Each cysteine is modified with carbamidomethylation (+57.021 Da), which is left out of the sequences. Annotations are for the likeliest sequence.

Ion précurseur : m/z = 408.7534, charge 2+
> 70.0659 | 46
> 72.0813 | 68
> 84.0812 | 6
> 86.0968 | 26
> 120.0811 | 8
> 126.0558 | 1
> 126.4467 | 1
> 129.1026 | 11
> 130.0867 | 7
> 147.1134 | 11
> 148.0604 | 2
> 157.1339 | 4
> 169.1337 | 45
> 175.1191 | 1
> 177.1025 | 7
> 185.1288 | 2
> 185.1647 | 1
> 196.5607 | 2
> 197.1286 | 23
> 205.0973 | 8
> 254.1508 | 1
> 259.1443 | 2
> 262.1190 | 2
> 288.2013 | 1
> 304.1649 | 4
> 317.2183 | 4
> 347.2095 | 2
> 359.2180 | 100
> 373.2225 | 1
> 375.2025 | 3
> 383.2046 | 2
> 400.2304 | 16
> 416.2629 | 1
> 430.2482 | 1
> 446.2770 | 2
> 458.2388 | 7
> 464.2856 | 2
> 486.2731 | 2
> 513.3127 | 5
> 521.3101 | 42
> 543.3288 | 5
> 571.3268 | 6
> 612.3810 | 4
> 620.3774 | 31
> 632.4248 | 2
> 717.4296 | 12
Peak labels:
| m/z | ion |
|---|---|
| 70.0659 | imm P |
| 72.0813 | imm V |
| 84.0812 | imm K-NH3 |
| 86.0968 | imm L/I |
| 120.0811 | imm F |
| 129.1026 | y1-H2O |
| 130.0867 | y1-NH3 |
| 147.1134 | y1 |
| 169.1337 | a2 |
| 177.1025 | GF-CO internal |
| 197.1286 | b2 |
| 205.0973 | GF internal |
| 254.1508 | PVG internal |
| 262.1190 | GFG internal |
| 304.1649 | VGF internal |
| 317.2183 | y3 |
| 359.2180 | y7²⁺ |
| 375.2025 | GFGI internal |
| 446.2770 | y4-H2O |
| 458.2388 | PVGFG internal |
| 464.2856 | y4 |
| 521.3101 | y5 |
| 571.3268 | PVGFGI internal |
| 620.3774 | y6 |
| 717.4296 | y7 |
Peptide call: VPVGFGIK
Probability: 99%
Alternatives: nothing close
Modified residues: none
Theoretical neutral mass: 815.4905 Da
Error: +2.1 ppm
From protein: Elongation factor 1-beta (SMACR_07431, A0A8S8ZQ80)
Organism: Sordaria macrospora
Observed mass: 815.492 Da
Peptide ends: one end was not made by the enzyme

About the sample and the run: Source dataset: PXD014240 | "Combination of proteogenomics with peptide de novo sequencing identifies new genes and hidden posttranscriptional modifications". The analysed material came from Sordaria macrospora. Sample details: strain: R19027 (wild type); genotype: wild type; genome: PRJNA391581; material: mycelium; time: 7 days; medium: BMM liquid medium; method: trypsin digestion, pH 8. Digestion: trypsin.